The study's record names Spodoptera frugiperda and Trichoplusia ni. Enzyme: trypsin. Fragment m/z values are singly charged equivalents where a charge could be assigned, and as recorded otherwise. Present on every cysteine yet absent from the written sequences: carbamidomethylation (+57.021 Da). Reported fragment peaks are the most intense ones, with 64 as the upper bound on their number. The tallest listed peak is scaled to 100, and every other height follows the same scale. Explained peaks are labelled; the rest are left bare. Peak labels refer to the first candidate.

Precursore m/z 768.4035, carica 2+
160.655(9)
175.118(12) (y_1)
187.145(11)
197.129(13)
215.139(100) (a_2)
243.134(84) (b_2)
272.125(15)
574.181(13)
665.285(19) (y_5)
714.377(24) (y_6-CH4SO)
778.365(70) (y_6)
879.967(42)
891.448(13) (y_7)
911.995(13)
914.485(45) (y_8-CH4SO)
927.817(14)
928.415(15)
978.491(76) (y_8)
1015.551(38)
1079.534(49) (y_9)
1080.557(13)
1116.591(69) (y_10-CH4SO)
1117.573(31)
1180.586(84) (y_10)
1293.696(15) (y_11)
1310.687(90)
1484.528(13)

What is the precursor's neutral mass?
Mass (neutral) 1534.792 Da, computed as (m/z − 1.00728) × 2.

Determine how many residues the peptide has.
13 residues in total.

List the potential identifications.
#1 EIITTSIIDDM(+15.99)LR (confident)